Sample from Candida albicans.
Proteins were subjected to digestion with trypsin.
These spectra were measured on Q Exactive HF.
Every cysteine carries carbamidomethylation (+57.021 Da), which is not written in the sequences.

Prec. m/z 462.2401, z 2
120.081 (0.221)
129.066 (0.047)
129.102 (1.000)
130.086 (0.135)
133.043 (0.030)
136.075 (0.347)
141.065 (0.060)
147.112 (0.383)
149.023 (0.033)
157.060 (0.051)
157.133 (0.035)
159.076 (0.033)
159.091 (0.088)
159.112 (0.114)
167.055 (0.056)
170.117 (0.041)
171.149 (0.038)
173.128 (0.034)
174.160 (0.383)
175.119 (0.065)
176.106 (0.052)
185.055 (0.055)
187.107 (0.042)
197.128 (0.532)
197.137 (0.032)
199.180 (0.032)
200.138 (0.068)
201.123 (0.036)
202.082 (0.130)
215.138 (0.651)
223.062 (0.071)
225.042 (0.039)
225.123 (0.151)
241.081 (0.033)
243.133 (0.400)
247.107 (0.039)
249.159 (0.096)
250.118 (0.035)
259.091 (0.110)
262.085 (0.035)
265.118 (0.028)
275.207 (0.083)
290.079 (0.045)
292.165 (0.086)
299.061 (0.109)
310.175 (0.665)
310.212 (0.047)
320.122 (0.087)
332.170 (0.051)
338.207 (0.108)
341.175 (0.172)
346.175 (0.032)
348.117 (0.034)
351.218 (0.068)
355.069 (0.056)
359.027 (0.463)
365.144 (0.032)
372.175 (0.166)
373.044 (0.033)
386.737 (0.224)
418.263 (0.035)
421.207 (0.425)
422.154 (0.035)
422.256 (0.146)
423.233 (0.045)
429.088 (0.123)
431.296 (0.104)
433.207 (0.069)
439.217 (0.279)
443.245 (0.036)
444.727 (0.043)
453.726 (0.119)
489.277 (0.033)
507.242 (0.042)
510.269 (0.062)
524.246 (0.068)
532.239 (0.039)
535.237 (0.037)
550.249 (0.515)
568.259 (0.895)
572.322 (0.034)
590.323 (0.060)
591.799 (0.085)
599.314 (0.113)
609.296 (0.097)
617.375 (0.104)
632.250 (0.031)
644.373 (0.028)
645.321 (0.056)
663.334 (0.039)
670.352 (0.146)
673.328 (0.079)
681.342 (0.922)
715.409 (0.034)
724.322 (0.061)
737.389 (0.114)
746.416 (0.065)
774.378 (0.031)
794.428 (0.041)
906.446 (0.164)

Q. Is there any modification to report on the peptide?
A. Nope.

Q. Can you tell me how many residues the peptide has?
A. 7 residues long.

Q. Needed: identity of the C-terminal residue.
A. That is lysine (K).

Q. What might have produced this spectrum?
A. ELLEEYK - confident

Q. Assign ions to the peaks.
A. 147.11 y1, 310.18 y2, 439.22 y3, 568.26 y4, 681.34 y5, 341.18 y5 2+, 794.43 y6, 243.13 b2, 129.10 y1-H2O, 130.09 y1-NH3, 292.17 y2-H2O, 421.21 y3-H2O, 550.25 y4-H2O, 663.33 y5-H2O, 332.17 y5-H2O 2+, 225.12 b2-H2O, 338.21 b3-H2O, 215.14 a2, 453.73 prec-NH3 2+, 241.08 int. EE-H2O, 259.09 int. EE, 372.18 int. LEE, 422.15 int. EEY, 535.24 int. LEEY, 136.08 immonium Y
Apparently also in the isolation window: SNYLCEWGVKK [z=3] - 202.08 b2, 275.21 y2, 365.14 b3, 431.30 y4, 617.38 y5, 746.42 y6, 906.45 y7